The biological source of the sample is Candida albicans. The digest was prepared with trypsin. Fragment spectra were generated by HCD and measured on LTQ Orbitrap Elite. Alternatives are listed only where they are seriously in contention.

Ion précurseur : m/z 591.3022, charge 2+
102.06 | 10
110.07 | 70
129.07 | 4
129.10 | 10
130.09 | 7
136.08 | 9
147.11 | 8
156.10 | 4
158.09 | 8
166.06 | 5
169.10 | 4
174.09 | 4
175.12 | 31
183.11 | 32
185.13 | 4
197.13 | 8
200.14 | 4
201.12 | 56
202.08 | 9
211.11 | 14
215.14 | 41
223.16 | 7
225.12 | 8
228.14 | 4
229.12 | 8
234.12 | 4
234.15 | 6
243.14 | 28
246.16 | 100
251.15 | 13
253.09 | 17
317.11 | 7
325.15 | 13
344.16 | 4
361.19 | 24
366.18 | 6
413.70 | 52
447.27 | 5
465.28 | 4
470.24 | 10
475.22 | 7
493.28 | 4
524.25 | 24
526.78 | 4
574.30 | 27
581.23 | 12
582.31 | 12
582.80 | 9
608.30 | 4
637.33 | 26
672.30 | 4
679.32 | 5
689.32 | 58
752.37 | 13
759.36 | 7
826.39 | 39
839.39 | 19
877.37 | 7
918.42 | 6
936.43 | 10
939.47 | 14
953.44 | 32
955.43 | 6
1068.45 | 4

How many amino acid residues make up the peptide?
10 residues in total.

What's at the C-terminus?
That is arginine (R).

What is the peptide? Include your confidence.
ELLHDVNDAR, probability 0.99

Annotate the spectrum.
246.16 = y2 | 110.07 = immonium H | 689.32 = y6 | 413.70 = y7^2 | 215.14 = a2 | 826.39 = y7 | 175.12 = y1 | 243.14 = b2 | 574.30 = y5 | 361.19 = y3 | 253.09 = internal HD | 939.47 = y8 | 251.15 = internal LH | 470.24 = y8^2 | 102.06 = a1 | 158.09 = y1-NH3 | 225.12 = b2-H2O | 223.16 = internal LH-CO | 366.18 = internal LHD | 344.16 = y3-NH3 | 493.28 = b4 | 465.28 = a4 | 608.30 = b5 | 526.78 = y9^2 | 672.30 = y6-NH3